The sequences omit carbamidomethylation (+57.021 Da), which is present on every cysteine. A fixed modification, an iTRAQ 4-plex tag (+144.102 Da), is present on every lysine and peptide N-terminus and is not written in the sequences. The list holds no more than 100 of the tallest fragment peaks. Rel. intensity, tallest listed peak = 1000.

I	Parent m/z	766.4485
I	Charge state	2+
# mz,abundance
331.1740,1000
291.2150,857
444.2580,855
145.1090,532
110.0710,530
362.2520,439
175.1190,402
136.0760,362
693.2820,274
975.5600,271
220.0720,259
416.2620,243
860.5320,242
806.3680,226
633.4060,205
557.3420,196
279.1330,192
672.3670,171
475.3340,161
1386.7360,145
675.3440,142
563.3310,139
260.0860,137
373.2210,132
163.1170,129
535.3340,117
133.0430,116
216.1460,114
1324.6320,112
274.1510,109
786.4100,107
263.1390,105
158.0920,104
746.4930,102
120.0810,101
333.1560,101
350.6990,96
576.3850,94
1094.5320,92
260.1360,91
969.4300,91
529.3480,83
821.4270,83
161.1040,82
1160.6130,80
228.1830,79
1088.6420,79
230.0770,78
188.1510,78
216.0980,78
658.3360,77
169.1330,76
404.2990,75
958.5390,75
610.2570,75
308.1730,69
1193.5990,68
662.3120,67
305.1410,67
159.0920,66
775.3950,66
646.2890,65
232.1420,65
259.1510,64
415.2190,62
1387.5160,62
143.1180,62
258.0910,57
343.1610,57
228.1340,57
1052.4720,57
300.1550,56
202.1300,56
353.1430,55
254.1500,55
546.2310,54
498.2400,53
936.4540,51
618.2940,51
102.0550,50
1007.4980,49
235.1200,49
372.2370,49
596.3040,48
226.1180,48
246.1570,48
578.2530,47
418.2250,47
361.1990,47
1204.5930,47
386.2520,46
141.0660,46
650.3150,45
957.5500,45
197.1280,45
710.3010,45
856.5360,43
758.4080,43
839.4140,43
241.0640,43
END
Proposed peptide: ADLIN(deam)NLGTIAK
How sure: 0.99
Elemental formula: C62[13C]6H118N16[15N]2O21 | Cleavages seen: 11 of 11 | Precursor neutral mass: 1530.882 Da | Stretches of unproven order: none
Matched peaks:
whole tag	145.1090
a1	188.1510
b1	216.1460
y1	291.2150
b2	331.1740
internal IN(deam)N	343.1610
y2	362.2520
a3	416.2620
b3	444.2580
y3	475.3340
a4	529.3480
b4	557.3420
y4	576.3850
y5	633.4060
b5	672.3670
y6	746.4930
b6	786.4100
y7	860.5320
y8-H2O	957.5500
y8-NH3	958.5390
y8	975.5600
y9	1088.6420

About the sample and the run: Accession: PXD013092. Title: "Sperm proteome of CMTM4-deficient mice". Source organism: Mus musculus. Protein digestion was performed with trypsin. Mass spectrometer: Q Exactive.